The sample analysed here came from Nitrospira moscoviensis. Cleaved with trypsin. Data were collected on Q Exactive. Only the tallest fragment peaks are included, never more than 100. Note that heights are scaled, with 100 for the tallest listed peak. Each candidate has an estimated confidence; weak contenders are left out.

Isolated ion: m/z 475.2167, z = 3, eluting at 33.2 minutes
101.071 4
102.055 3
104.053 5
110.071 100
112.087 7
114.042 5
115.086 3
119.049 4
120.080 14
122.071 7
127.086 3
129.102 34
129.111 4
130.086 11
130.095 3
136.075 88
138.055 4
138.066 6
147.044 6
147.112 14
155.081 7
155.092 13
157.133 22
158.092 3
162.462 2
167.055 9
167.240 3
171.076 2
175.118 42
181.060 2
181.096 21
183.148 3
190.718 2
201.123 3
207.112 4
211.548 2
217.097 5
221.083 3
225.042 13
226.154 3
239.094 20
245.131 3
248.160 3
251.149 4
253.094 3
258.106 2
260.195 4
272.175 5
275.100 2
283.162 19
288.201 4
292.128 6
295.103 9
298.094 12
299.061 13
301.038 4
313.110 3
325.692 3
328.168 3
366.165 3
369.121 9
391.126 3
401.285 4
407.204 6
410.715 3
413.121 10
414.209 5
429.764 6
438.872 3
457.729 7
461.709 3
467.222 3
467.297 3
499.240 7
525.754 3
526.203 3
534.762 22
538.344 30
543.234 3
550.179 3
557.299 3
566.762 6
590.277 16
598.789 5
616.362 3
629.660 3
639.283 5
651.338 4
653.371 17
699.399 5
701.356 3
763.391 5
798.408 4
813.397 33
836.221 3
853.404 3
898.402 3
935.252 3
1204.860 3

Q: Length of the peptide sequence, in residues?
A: 11 residues in total.

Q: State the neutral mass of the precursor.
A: Subtract 1.00728 from the m/z and multiply the result by 3: 1422.628 Da.

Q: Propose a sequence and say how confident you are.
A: {"YQAM[Oxidation]SFDAYRR": "98%"}

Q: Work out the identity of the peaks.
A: imm(Q) (101.071), imm(M) (104.053), imm(R-NH3) (112.087), imm(F) (120.080), imm(Y) (136.075), y1-NH3 (158.092), y1 (175.118), b2-NH3 (275.100), y4 2+ (283.162), b2 (292.128), y6 2+ (414.209), y7 2+ (457.729), y9-CH4SO 2+ (534.762), y9 2+ (566.762)

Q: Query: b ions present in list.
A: b2.

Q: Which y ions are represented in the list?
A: y1, y4, y6, y7 and y9.

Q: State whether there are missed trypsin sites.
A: 1 (after R10).

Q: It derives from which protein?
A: NmrA-like family domain-containing protein 1 (NMRAL, A0A0K2GHQ7), residues 250 to 260.